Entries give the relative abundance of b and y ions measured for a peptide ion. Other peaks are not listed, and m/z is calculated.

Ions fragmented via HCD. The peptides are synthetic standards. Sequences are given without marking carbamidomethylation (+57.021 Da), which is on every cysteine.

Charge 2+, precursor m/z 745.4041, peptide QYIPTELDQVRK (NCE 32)
292.13 26 b2
405.21 13 b3
530.34 8 y4
543.30 21 y9^2+
599.84 3 y10^2+
645.37 3 y5
758.45 7 y6
887.49 6 y7
988.54 9 y8
1085.59 100 y9
1198.68 9 y10

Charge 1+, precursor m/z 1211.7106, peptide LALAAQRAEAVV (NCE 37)
185.13 88 b2
298.21 100 b3
369.25 75 b4
440.29 42 b5
568.35 31 b6
644.37 27 y6
724.45 58 b7
795.48 19 b8
924.53 53 b9
995.56 40 b10
1094.63 16 b11

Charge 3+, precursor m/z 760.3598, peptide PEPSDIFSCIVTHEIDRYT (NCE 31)
120.07 3 y1
227.10 59 b2
439.23 10 y3
467.22 8 y7^2+
517.75 4 y8^2+
554.26 6 y4
567.28 2 y9^2+
623.82 3 y10^2+
639.30 3 b6
667.34 7 y5
703.84 5 y11^2+
747.36 13 y12^2+
796.38 10 y6
820.89 35 y13^2+
877.43 12 y14^2+
933.44 15 y7
934.95 15 y15^2+
978.46 24 y16^2+
1026.99 100 y17^2+
1034.49 19 y8
1091.51 4 y18^2+
1133.56 11 y9
1246.64 4 y10
1493.71 5 y12

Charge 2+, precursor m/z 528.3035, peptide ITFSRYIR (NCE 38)
175.12 100 y1
215.14 20 b2
288.20 8 y2
303.17 3 b5^2+
421.24 3 y6^2+
451.27 4 y3
471.76 4 y7^2+
605.34 4 b5
768.40 6 b6
841.47 4 y6
881.49 5 b7
942.52 6 y7

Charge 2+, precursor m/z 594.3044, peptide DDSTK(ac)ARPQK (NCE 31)
147.11 14 y1
231.06 31 b2
318.09 12 b3
372.22 36 y3
385.24 15 y6^2+
435.76 28 y7^2+
479.28 100 y8^2+
528.33 24 y4
536.79 33 y9^2+
599.36 70 y5
769.47 46 y6
816.38 32 b7
870.52 26 y7
957.55 18 y8
1041.50 12 b9

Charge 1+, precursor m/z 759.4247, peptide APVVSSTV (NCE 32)
169.10 38 b2
219.13 10 y2
268.17 100 b3
306.17 4 y3
367.23 58 b4
393.20 2 y4
454.27 23 b5
492.27 11 y5
541.30 3 b6
642.35 5 b7
688.39 6 y7

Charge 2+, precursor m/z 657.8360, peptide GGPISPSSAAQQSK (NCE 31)
147.11 11 y1
212.10 29 b3
234.14 4 y2
325.19 7 b4
362.20 4 y3
412.22 13 b5
452.23 6 y9^2+
490.26 4 y4
495.75 7 y10^2+
561.30 7 y5
600.81 8 y12^2+
719.37 5 y7
806.40 7 y8
903.45 100 y9
990.49 57 y10
1103.57 5 y11

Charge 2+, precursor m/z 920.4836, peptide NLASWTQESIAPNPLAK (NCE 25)
147.11 8 y1
218.15 13 y2
228.13 47 b2
299.17 35 b3
331.23 2 y3
386.20 21 b4
428.29 30 y4
542.33 3 y5
572.28 6 b5
634.85 1 y12^2+
639.38 100 y6
673.33 11 b6
710.42 98 y7
727.89 4 y13^2+
771.40 3 y14^2+
801.39 5 b7
806.92 6 y15^2+
823.50 20 y8
863.46 2 y16^2+
910.54 49 y9
930.43 14 b8
1017.46 7 b9
1039.58 37 y10
1130.55 7 b10
1167.64 34 y11
1201.58 18 b11
1268.68 67 y12
1412.68 3 b13
1454.76 25 y13
1541.80 36 y14
1612.83 13 y15
1622.82 2 b15

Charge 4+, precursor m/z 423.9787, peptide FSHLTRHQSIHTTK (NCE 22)
235.11 17 b2
349.21 8 y3
403.55 8 y10^3+
441.25 25 y11^3+
448.90 8 b11^3+
486.27 17 y4
486.94 100 y12^3+
515.95 83 y13^3+
547.78 17 b9^2+
604.83 8 y10^2+
661.37 8 y11^2+

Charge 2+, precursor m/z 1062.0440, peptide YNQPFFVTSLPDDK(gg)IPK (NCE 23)
244.17 37 y2
278.11 14 b2
357.25 7 y3
406.17 32 b3
599.39 9 y4
650.29 11 b5
714.41 8 y5
797.36 18 b6
859.46 50 y14^2+
896.43 36 b7
923.49 18 y15^2+
926.49 100 y7
997.48 14 b8
1039.58 19 y8
1084.51 8 b9
1126.61 31 y9
1197.59 21 b10
1227.66 82 y10
1326.73 37 y11
1473.79 15 y12
1717.92 24 y14

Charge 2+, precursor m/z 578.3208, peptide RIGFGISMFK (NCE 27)
147.11 61 y1
270.19 3 b2
294.18 63 y2
366.21 7 b7^2+
425.22 13 y3
431.73 2 b8^2+
443.73 3 y8^2+
474.28 3 b4
505.27 4 b9^2+
512.25 20 y4
531.30 5 b5
625.34 2 y5
644.39 25 b6
682.36 4 y6
731.42 39 b7
862.46 100 b8
886.45 3 y8
999.53 5 y9
1009.53 70 b9

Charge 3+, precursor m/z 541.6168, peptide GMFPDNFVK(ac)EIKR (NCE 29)
175.12 4 y1
189.07 12 b2
303.21 2 y2
336.14 3 b3
416.30 2 y3
538.32 9 y8^2+
545.34 4 y4
595.83 14 y9^2+
644.36 100 y10^2+
715.45 9 y5
717.89 35 y11^2+
814.51 7 y6
961.58 3 y7
1075.63 3 y8
1190.65 3 y9